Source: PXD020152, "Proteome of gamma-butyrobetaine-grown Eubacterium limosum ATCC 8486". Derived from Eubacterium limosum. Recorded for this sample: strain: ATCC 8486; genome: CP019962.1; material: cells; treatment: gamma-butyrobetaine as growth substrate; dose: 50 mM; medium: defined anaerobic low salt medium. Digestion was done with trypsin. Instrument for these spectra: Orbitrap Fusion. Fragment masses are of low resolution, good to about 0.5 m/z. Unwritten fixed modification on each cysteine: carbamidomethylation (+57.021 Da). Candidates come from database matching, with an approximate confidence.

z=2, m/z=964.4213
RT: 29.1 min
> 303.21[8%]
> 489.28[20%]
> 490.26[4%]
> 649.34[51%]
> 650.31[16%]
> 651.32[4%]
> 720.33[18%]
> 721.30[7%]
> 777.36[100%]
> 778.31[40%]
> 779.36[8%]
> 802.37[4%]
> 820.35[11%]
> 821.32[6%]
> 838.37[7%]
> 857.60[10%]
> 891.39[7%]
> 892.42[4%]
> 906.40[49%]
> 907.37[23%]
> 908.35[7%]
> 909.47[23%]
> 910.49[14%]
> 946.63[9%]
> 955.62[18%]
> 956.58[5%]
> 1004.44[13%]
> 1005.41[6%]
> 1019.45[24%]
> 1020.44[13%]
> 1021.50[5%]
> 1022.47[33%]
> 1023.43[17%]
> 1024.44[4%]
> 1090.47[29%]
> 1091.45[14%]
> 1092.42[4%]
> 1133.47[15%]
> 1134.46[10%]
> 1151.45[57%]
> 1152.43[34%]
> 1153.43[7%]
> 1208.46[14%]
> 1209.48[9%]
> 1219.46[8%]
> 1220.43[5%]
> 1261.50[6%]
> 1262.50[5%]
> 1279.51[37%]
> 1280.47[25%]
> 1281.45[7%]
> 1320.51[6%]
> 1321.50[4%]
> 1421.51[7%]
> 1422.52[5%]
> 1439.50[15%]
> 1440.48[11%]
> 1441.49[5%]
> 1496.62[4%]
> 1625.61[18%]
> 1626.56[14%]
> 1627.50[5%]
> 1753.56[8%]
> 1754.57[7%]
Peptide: DVYETTEALEGACGEGAR [confident, 99%]
Molecular formula: C78H122N22O33S | Error: +0.8 ppm | Bond coverage: 12 of 17 | Protein: Aldehyde ferredoxin oxidoreductase (B2M23_16025, A0AAC9W3R8) | Protein positions: 141-158 | Organism: Eubacterium limosum
Annotated peaks: 777.36 y8, 1151.45 b10, 649.34 y6, 906.40 y9, 778.31 y8 M+1, 1279.51 b12, 1152.43 b10 M+1, 1022.47 b9, 1090.47 y11, 1280.47 b12 M+1, 1019.45 y10, 907.37 y9 M+1, 909.47 b8, 489.28 y5, 955.62 precursor-H2O++, 1625.61 b15, 720.33 y7, 1023.43 b9 M+1, 650.31 y6 M+1, 1439.50 b13, 1133.47 b10-H2O, 910.49 b8 M+1, 1626.56 b15 M+1, 1208.46 b11, 1091.45 y11 M+1, 1020.44 y10 M+1, 1004.44 b9-H2O, 820.35 b7-H2O, 1440.48 b13 M+1, 857.60 y16++, 1134.46 b10-H2O M+1, 1209.48 b11 M+1, 303.21 y3, 1219.46 y12, 891.39 b8-H2O, 838.37 b7, 721.30 y7 M+1, 1261.50 b12-H2O, 1320.51 y13, 1005.41 b9-H2O M+1, 1220.43 y12 M+1, 1262.50 b12-H2O M+1, 490.26 y5 M+1, 1321.50 y13 M+1, 892.42 b8-H2O M+1, 1496.62 b14